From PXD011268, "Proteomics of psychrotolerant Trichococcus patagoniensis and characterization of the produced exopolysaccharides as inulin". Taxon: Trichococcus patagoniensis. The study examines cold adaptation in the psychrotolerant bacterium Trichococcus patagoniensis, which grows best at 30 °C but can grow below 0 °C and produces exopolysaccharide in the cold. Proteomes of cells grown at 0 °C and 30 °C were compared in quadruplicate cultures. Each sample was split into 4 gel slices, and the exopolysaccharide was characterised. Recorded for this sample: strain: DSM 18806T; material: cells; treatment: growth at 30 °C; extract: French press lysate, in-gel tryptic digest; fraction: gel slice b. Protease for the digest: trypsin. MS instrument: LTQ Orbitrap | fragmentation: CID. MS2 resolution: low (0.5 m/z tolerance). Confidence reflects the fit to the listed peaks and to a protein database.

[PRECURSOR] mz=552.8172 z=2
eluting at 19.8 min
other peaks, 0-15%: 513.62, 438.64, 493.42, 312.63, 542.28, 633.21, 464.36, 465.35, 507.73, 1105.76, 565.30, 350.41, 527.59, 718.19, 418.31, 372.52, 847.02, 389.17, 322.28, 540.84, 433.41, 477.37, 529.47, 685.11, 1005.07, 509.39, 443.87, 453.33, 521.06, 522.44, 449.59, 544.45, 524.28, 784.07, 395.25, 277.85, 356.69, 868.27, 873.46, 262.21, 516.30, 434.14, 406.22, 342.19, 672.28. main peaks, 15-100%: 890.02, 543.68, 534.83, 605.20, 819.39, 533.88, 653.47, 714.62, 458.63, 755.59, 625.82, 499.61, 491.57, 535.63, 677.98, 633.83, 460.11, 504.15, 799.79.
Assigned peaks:
mz,ion
504.15,y5
543.68,precursor-H2O 2+
605.20,y6
672.28,b7
718.19,y7
819.39,y8
873.46,y9-NH3
890.02,y9
Assignment: TLATLTATGQK
Chance of being right: 0.99
Other possibilities: none close
Modifications: none
Elemental formula: C47H85N13O17
Share of listed intensity explained: 30%
Protein's organism: Trichococcus patagoniensis
Neutral mass: 1103.620 Da
Order not shown by the fragments: T1-L2, T8-K11